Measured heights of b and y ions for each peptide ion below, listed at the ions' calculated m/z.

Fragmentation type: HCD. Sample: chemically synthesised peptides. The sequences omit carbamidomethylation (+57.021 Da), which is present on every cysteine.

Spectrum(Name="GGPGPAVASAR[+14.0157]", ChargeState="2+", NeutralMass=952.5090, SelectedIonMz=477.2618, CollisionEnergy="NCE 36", productMz=np.array([115.05, 189.13, 212.10, 260.17, 269.12, 343.20, 347.20, 366.18, 371.71, 418.24, 420.24, 437.21, 517.31, 588.35, 685.40, 742.42, 839.47]), intensity=np.array([20, 170, 150, 40, 200, 500, 130, 10, 20, 649, 160, 40, 629, 460, 999, 889, 30]), ann=["b2", "y1", "b3", "y2", "b4", "y7^2", "y3", "b5", "y8^2", "y4", "y9^2", "b6", "y5", "y6", "y7", "y8", "y9"])

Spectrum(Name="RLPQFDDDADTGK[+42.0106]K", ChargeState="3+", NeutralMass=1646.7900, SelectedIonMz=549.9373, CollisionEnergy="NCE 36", productMz=np.array([147.11, 184.13, 248.16, 270.19, 317.22, 367.25, 374.24, 475.29, 495.30, 590.31, 642.37, 661.35, 757.40, 776.38, 872.43, 891.41, 987.45, 1006.43, 1153.50, 1173.52]), intensity=np.array([60, 30, 30, 500, 150, 40, 260, 440, 999, 390, 130, 230, 150, 160, 90, 170, 250, 130, 40, 30]), ann=["y1", "b3^2", "b4^2", "b2", "y2", "b3", "y3", "y4", "b4", "y5", "b5", "y6", "b6", "y7", "b7", "y8", "b8", "y9", "y10", "b10"])

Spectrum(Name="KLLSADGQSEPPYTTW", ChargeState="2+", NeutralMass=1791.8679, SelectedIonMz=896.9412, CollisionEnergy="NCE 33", productMz=np.array([205.10, 242.19, 306.14, 355.27, 407.19, 442.30, 513.34, 515.26, 563.79, 570.26, 612.32, 628.37, 667.31, 685.39, 744.37, 764.36, 813.45, 900.48, 1029.52, 1126.57, 1386.69, 1487.74]), intensity=np.array([490, 30, 519, 100, 50, 50, 90, 20, 70, 20, 40, 160, 100, 30, 20, 999, 160, 90, 569, 50, 60, 20]), ann=["y1", "b2", "y2", "b3", "y3", "b4", "b5", "b10^2", "b11^2", "y4", "b12^2", "b6", "y5", "b7", "b14^2", "y6", "b8", "b9", "b10", "b11", "b13", "b14"])

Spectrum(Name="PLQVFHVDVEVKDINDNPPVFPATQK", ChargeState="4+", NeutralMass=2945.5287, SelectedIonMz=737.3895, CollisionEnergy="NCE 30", productMz=np.array([147.11, 211.14, 272.66, 275.17, 339.20, 346.19, 361.70, 376.22, 411.24, 438.27, 444.25, 447.26, 468.75, 492.78, 518.28, 544.31, 578.65, 582.81, 585.34, 616.99, 632.34, 655.00, 687.35, 691.38, 709.36, 722.40, 753.90, 790.45, 810.44, 821.47, 867.46, 887.50, 912.80, 924.98, 936.49, 956.49, 982.00, 984.55, 1006.03, 1030.53, 1035.56, 1063.54, 1098.59, 1164.60, 1263.67]), intensity=np.array([40, 120, 30, 20, 130, 20, 80, 50, 30, 60, 110, 20, 80, 999, 30, 410, 40, 110, 50, 180, 60, 90, 30, 260, 20, 80, 80, 110, 50, 50, 60, 829, 20, 160, 60, 20, 270, 420, 20, 20, 70, 20, 20, 80, 90]), ann=["y1", "b2", "y5^2", "y2", "b3", "y6^2", "b6^2", "y3", "b7^2", "b4", "y8^2", "y4", "b8^2", "y9^2", "b9^2", "y5", "b15^3", "b10^2", "b5", "b16^3", "b11^2", "b17^3", "b18^3", "y6", "y19^3", "b6", "b13^2", "y7", "b14^2", "b7", "b15^2", "y8", "y24^3", "b16^2", "b8", "y17^2", "b17^2", "y9", "y18^2", "b18^2", "b9", "y19^2", "y10", "b10", "b11"])

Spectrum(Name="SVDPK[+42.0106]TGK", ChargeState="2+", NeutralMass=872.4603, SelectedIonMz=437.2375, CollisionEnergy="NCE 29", productMz=np.array([147.11, 187.11, 204.13, 286.67, 302.13, 305.18, 344.19, 475.29, 572.34, 670.34, 687.37]), intensity=np.array([60, 400, 30, 120, 120, 100, 60, 70, 999, 20, 769]), ann=["y1", "b2", "y2", "y5^2", "b3", "y3", "y6^2", "y4", "y5", "b6", "y6"])

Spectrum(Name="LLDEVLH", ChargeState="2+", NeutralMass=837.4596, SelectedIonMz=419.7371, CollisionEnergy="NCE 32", productMz=np.array([156.08, 227.18, 269.16, 342.20, 368.23, 471.24, 497.27, 570.31, 612.30, 725.38]), intensity=np.array([999, 90, 440, 30, 70, 10, 70, 10, 380, 150]), ann=["y1", "b2", "y2", "b3", "y3", "b4", "y4", "b5", "y5", "y6"])

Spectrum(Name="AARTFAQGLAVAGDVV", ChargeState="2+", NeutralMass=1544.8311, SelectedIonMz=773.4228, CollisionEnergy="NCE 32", productMz=np.array([118.09, 143.08, 217.15, 299.18, 332.18, 389.20, 400.23, 402.21, 458.75, 460.24, 494.27, 543.81, 547.30, 559.31, 579.32, 607.84, 618.34, 630.35, 665.35, 746.39, 803.42, 916.50, 987.54, 1086.61, 1157.64, 1214.66, 1329.69, 1428.76]), intensity=np.array([30, 10, 360, 100, 20, 30, 30, 310, 769, 70, 969, 170, 90, 40, 50, 10, 180, 20, 20, 270, 340, 400, 999, 430, 200, 80, 589, 10]), ann=["y1", "b2", "y2", "b3", "y3", "y4", "b4", "b8^2", "b9^2", "y5", "b10^2", "b11^2", "b5", "y6", "b12^2", "b13^2", "b6", "y7", "b14^2", "b7", "b8", "b9", "b10", "b11", "b12", "b13", "b14", "b15"])

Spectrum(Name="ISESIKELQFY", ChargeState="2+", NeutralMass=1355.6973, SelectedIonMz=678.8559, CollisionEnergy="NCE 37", productMz=np.array([182.08, 201.12, 329.15, 330.17, 394.21, 417.20, 457.21, 530.28, 570.29, 658.38, 787.42, 827.43, 900.50, 940.51, 1027.55, 1028.56, 1243.62]), intensity=np.array([999, 500, 719, 150, 10, 360, 20, 80, 40, 50, 390, 90, 150, 20, 20, 90, 20]), ann=["y1", "b2", "y2", "b3", "b7^2", "b4", "y3", "b5", "y4", "b6", "b7", "y6", "b8", "y7", "y8", "b9", "y10"])

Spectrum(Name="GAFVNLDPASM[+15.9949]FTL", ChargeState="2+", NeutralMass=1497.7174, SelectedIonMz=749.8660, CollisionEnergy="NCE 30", productMz=np.array([129.07, 132.10, 233.15, 276.13, 375.20, 380.22, 489.25, 527.25, 602.33, 614.29, 717.36, 782.38, 897.40, 972.48, 1119.51, 1266.58]), intensity=np.array([10, 200, 529, 999, 240, 90, 100, 70, 250, 60, 110, 539, 120, 50, 90, 50]), ann=["b2", "y1", "y2", "b3", "b4", "y3", "b5", "y4", "b6", "y5", "b7", "y7", "y8", "b10", "b11", "b12"])

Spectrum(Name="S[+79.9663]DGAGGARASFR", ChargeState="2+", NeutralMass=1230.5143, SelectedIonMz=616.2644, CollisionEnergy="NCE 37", productMz=np.array([175.12, 322.19, 354.20, 382.71, 409.22, 411.22, 446.74, 475.25, 480.26, 532.77]), intensity=np.array([160, 20, 10, 20, 30, 30, 30, 999, 80, 380]), ann=["y1", "y2", "y6^2", "y7^2", "y3", "y8^2", "y9^2", "y10^2", "y4", "y11^2"])

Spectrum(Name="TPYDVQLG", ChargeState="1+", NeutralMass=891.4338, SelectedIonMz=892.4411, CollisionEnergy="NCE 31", productMz=np.array([199.11, 362.17, 477.20, 576.27, 704.33, 817.41]), intensity=np.array([220, 140, 999, 519, 460, 130]), ann=["b2", "b3", "b4", "b5", "b6", "b7"])

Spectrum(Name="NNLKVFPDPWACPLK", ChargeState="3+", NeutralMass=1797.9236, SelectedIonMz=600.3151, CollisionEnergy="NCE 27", productMz=np.array([147.11, 229.09, 342.18, 357.25, 436.23, 464.75, 470.27, 513.27, 517.28, 542.27, 569.34, 588.32, 615.80, 716.41, 721.85, 729.38, 774.40, 785.93, 842.95, 871.45, 928.49, 986.48, 1025.54, 1083.53]), intensity=np.array([40, 130, 100, 110, 999, 50, 20, 40, 120, 100, 140, 410, 30, 260, 20, 40, 270, 70, 20, 589, 300, 70, 40, 60]), ann=["y1", "b2", "b3", "y3", "y7^2", "b8^2", "b4", "b9^2", "y4", "y9^2", "b5", "y5", "y10^2", "b6", "b12^2", "y12^2", "y6", "y13^2", "y14^2", "y7", "b8", "y8", "b9", "y9"])